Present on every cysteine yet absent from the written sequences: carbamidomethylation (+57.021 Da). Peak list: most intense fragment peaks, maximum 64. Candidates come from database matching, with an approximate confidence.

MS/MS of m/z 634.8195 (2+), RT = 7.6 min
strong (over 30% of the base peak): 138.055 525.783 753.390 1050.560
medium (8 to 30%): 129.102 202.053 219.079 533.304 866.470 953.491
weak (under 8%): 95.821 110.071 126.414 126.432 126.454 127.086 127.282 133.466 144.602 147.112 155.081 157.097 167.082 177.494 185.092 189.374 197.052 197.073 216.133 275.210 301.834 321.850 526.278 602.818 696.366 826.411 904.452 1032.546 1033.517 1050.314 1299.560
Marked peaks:
129.102,y1-18
147.112,y1
155.081,b2-64
157.097,internal PS-28
167.082,internal PS-18
185.092,internal PS
219.079,b2
275.210,y2
525.783,y10^2
533.304,y5
602.818,precursor-64^2
696.366,y6
753.390,y7
866.470,y8
953.491,y9
1032.546,y10-18
1033.517,y10-17
1050.560,y10
Peptide: AM[+15.9949]PSIGYGSNKK, probability 99%
Chemical formula: C54H89N15O18S; Monoisotopic mass: 1267.6231 Da; Precursor mass error: +1.1 ppm; Intensity explained: 63%; Bond coverage: 8 of 11; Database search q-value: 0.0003; Source protein: 60S ribosomal protein L32 (SMACR_01898, A0A8S9A0Z9); Position in protein: 52-63; Organism: Sordaria macrospora; Order not fixed by the main ion series: A1-M2, G8-N10

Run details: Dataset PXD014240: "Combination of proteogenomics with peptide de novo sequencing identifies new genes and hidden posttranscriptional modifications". The sample was sourced from Sordaria macrospora. Sample conditions: strain: R19027 (wild type); genotype: wild type; genome: PRJNA391581; material: mycelium; time: 7 days; medium: BMM liquid medium; method: trypsin digestion, pH 8. Digestion was done with trypsin.